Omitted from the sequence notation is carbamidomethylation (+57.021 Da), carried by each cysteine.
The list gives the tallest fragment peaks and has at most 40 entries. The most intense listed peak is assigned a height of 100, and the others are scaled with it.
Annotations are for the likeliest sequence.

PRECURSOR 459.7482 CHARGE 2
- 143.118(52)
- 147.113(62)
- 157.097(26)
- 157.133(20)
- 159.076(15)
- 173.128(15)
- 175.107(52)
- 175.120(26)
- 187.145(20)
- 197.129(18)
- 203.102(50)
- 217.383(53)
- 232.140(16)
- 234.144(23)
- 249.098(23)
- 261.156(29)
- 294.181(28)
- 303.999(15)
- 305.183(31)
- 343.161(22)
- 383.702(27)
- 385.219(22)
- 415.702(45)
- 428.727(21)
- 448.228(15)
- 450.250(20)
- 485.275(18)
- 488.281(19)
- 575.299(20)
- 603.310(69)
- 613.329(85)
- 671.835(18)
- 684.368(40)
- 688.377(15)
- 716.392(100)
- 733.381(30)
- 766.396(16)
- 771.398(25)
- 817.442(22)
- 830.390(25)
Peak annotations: y1 +K at 147.113; y2 +N at 261.156; y4 +NL at 488.281; y5 +D at 603.310; y6 +I at 716.392; y7 +T at 817.442; b2 +TT at 203.102; a2 at 175.107; IDN internal at 343.161
Top hit: TTIDNLNK (0.99)
PTMs: none | Theoretical neutral mass: 917.4818 Da | Precursor error: +0.0 ppm | Matched intensity: 34% | Protein: Glutaminyl-peptide cyclotransferase (QPCT, Q28120) | Species: Bos taurus | Residues whose order the peaks leave open: N5-L6

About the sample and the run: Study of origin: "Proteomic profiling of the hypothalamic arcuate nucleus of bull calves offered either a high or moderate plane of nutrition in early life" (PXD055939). Biological source: Bos taurus. Recorded for this sample: material: hypothalamic arcuate nucleus. Enzyme: trypsin. Which instrument and fragmentation? Q Exactive HF and HCD.